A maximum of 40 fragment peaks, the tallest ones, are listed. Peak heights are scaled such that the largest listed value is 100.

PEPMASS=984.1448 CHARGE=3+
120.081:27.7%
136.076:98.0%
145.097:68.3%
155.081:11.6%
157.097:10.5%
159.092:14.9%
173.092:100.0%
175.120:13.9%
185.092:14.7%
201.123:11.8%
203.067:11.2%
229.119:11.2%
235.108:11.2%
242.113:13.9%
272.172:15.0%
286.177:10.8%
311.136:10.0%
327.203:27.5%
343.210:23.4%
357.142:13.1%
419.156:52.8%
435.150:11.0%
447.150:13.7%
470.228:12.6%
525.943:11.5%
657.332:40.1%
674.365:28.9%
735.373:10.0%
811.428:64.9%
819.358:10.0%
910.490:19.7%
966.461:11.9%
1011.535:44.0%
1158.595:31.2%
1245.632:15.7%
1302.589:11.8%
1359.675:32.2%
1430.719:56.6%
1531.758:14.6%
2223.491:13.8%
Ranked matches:
1. TALDSPSGIDFSDITANSFTVHW[Dioxidation]IAPR (90%)
Modified residues: dioxidation on W23
Chemical formula: C131H196N34O44
Calculated mass: 2949.4145 Da
Precursor error: -0.6 ppm
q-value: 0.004
Neutral mass: 2949.413 Da
Stretches of unproven order: T1-A2, D4-I14, W23-I24
Explained peaks: 120.08 is imm. F, 145.10 is a2+, 155.08 is b2-H2O+, 157.10 is int(SP-CO), 159.09 is imm. W, 173.09 is b2+, 175.12 is y1+, 185.09 is int(SP), 201.12 is int(TV), 203.07 is int(DS), 229.12 is int(LD), 235.11 is int(FS), 242.11 is int(PSG), 272.17 is y2+, 286.18 is b3+, 343.21 is y3+, 470.23 is b5-H2O+, 657.33 is y5-NH3+, 674.37 is y5+, 811.43 is y6+, 910.49 is y7+, 1011.54 is y8+, 1158.60 is y9+, 1245.63 is y10+, 1359.68 is y11+, 1430.72 is y12+, 1531.76 is y13+

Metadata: The proteins were cleaved with trypsin. Data were collected on Q Exactive HF.